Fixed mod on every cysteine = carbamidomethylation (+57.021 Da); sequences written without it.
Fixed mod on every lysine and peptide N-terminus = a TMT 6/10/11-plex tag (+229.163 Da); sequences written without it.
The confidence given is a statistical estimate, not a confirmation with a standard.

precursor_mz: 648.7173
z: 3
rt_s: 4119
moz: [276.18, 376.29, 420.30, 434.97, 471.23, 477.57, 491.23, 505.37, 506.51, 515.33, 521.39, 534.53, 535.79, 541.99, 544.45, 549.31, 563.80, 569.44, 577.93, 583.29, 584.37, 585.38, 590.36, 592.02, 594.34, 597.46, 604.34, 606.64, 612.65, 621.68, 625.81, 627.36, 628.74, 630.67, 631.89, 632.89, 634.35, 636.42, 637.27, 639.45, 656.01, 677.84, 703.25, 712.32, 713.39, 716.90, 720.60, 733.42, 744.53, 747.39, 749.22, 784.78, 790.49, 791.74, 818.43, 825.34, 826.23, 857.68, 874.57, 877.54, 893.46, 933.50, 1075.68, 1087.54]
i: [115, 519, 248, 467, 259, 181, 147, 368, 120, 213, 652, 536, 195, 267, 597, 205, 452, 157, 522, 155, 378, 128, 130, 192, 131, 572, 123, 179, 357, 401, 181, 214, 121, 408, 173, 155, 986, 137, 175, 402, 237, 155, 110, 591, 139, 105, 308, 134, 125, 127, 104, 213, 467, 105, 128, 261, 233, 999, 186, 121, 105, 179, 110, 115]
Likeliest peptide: VASLGSLPLSGVEEK
How sure: 99%
Molecular formula: C81[13C]8H152N18[15N]2O27
Precursor mass error: -2.3 ppm
Intensity explained: 43%
Organism: Mus musculus
Observed mass: 1943.130 Da
Assigned peaks:
b7: 857.68
y3: 634.35
y8^2: 544.45
b11-H2O^2: 597.46
b9^2: 534.53
b10^2: 577.93
y1: 376.29
y5: 790.49
b5-H2O: 639.45
y2: 505.37
b13^2: 720.60
b7-H2O^2: 420.30
b12^2: 656.01
b11^2: 606.64
y4: 733.42
b6: 744.53
y6: 877.54
y2 iso1: 506.51

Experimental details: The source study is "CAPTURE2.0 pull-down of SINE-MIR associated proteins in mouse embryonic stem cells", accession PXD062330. Taxonomy: Mus musculus. Sample details: strain: embryonic stem cells; material: cells; extract: CAPTURE2.0 biotin pull-down (biotinylated dCas9 with MIR-targeting sgRNAs). Proteins were digested with trypsin. Instrument and fragmentation method: Orbitrap Eclipse, CID. Fragment masses are of low resolution, good to about 0.5 m/z.